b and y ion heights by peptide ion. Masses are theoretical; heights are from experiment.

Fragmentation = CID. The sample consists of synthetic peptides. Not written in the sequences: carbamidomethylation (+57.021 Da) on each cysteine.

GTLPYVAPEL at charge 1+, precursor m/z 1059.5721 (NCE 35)
mz 702.382 abund 100.0 <b7>
mz 788.419 abund 83.3 <y7>
mz 631.345 abund 33.3 <b6>
mz 358.197 abund 22.9 <y3>
mz 429.234 abund 22.9 <y4>
mz 928.477 abund 16.7 <b9>
mz 901.503 abund 14.6 <y8>
mz 528.303 abund 10.4 <y5>
mz 799.435 abund 2.1 <b8>

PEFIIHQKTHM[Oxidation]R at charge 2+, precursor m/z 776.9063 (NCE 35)
mz 663.859 abund 100.0 <y10++>
mz 737.398 abund 100.0 <b6>
mz 953.473 abund 100.0 <y7>
mz 374.171 abund 42.8 <b3>
mz 459.213 abund 42.8 <y3>
mz 487.255 abund 42.8 <b4>
mz 560.261 abund 42.8 <y4>
mz 688.356 abund 42.8 <y5>
mz 816.414 abund 42.8 <y6>
mz 865.457 abund 42.8 <b7>
mz 993.552 abund 42.8 <b8>
mz 1066.557 abund 42.8 <y8>
mz 600.339 abund 28.6 <b5>
mz 728.380 abund 28.6 <y11++>
mz 689.850 abund 14.3 <b11++>

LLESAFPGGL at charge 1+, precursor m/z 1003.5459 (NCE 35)
mz 661.356 abund 100.0 <b6>
mz 490.266 abund 39.0 <y5>
mz 872.451 abund 39.0 <b9>
mz 343.198 abund 37.0 <y4>
mz 514.287 abund 31.0 <b5>
mz 815.430 abund 12.0 <b8>
mz 777.378 abund 10.0 <y8>
mz 356.218 abund 9.0 <b3>
mz 648.335 abund 5.0 <y7>
mz 758.408 abund 5.0 <b7>
mz 890.462 abund 5.0 <y9>
mz 443.250 abund 2.0 <b4>
mz 561.303 abund 1.0 <y6>

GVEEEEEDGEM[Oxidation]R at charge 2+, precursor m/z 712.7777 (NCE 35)
mz 623.245 abund 100.0 <y5>
mz 881.331 abund 88.0 <y7>
mz 752.288 abund 77.0 <y6>
mz 508.218 abund 70.0 <y4>
mz 634.733 abund 68.0 <y10++>
mz 1139.416 abund 49.0 <y9>
mz 1010.373 abund 47.0 <y8>
mz 917.337 abund 39.0 <b8>
mz 802.310 abund 35.0 <b7>
mz 673.268 abund 34.0 <b6>
mz 544.225 abund 26.0 <b5>
mz 322.154 abund 20.0 <y2>
mz 1103.401 abund 20.0 <b10>
mz 1250.437 abund 18.0 <b11>
mz 415.182 abund 14.0 <b4>
mz 451.197 abund 12.0 <y3>
mz 570.211 abund 11.0 <y9++>
mz 974.359 abund 11.0 <b9>
mz 1268.458 abund 9.0 <y10>
mz 684.267 abund 7.0 <y11++>
mz 286.140 abund 6.0 <b3>
mz 505.690 abund 1.0 <y8++>